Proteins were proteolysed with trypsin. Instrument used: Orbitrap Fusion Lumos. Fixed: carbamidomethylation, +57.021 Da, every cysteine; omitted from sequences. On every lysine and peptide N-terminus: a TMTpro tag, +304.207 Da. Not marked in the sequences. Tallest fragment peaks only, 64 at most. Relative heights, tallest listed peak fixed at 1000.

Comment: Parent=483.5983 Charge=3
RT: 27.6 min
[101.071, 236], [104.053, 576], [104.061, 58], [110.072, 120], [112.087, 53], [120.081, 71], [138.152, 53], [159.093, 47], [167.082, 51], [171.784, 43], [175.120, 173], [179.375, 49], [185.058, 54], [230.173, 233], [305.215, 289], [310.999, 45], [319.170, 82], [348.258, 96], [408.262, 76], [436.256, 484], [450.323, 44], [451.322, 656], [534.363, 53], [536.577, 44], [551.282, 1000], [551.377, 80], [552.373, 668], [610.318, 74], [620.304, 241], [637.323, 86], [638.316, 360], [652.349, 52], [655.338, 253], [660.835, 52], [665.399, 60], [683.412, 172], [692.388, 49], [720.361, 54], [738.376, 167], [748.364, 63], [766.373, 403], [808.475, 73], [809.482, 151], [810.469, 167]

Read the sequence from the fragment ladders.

Converting the precursor at m/z 483.5983 (3+) to neutral mass gives 1447.773 Da.

y-ion series, C-terminus onward, starting at 19.018 (water plus a proton):
y1 451.322: +432.304 = K(+304.21)
y2 552.373: +101.051 = T
y3 683.412: +131.039 = M
Final y -> MH+: 765.37 = residues not identified by this step

Beginning at a proton (1.007), read the b ions from the N-terminus:
b1 436.256: +435.249 = M with the terminal +304.21
b2 551.282: +115.026 = D
b3 638.316: +87.034 = S
b4 766.373: +128.057 = Q
(MH+ - H2O) less the final b ion: 664.40 = residues not identified by this step

Matched to MDSQMTK, 1447.766 Da calc.

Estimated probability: 0.99
Fragment matches: 101.071 immonium Q; 104.053 immonium M; 305.215 whole tag; 408.262 a(1); 436.256 b(1); 451.322 y(1); 534.363 y(2)-H2O; 551.282 b(2); 552.373 y(2); 610.318 a(3); 620.304 b(3)-H2O; 638.316 b(3); 665.399 y(3)-H2O; 683.412 y(3); 738.376 a(4); 748.364 b(4)-H2O; 766.373 b(4)